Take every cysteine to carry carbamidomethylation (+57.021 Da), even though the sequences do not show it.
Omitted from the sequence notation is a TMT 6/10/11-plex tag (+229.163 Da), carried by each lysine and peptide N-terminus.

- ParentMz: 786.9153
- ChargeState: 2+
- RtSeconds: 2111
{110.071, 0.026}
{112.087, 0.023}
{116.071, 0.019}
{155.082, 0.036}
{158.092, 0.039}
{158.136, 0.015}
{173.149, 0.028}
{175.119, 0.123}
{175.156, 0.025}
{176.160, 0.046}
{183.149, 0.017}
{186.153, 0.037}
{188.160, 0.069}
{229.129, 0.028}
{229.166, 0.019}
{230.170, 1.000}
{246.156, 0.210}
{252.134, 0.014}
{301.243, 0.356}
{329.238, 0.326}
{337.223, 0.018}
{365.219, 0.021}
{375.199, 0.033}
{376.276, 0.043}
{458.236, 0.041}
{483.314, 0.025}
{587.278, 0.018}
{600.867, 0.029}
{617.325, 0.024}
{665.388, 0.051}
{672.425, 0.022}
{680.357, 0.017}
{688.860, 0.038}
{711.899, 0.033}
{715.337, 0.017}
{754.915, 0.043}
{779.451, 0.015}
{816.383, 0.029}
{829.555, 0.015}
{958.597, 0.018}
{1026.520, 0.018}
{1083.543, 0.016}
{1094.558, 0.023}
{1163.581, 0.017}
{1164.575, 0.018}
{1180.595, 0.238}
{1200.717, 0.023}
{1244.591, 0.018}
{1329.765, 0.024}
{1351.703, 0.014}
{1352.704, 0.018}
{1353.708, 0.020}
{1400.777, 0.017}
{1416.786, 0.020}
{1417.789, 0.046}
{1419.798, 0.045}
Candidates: {"VPGPLTQEM[Oxidation]EAR": "90%"}
Precursor error: -1.3 ppm
Explained intensity: 74%
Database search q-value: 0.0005
Protein match: tRNA endonuclease ANKZF1 (Ankzf1, Q80UU1)
Residues: 624-635
Species: Mus musculus
Measured neutral mass: 1571.816 Da
Stretches of unproven order: P2-G3, P4-M9
Ions assigned:
230.17 intact tag
301.24 a1
329.24 b1
1180.60 y11-64
246.16 y2
175.12 y1
754.92 prec-64^2
458.24 y4-64
158.09 y1-17
375.20 y3
816.38 y7-64
229.13 y2-17
483.31 b3
112.09 imm. R-17
365.22 PGPL internal
1244.59 y11
587.28 y5-64
1026.52 y9-64
715.34 y6-64
1083.54 y10-64
252.13 PGP internal

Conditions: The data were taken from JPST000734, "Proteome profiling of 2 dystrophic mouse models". organism=Mus musculus. Conditions of this sample: strain: C57BL/6 background; material: tibialis anterior muscle; health: mixed: healthy and Duchenne muscular dystrophy models; multiplexed genotypes: wild type, mdx, mdx52 (3 mice each); fraction: IEF fraction 52. The digestion used trypsin. Instrument used: Q Exactive. Fragmentation used: HCD.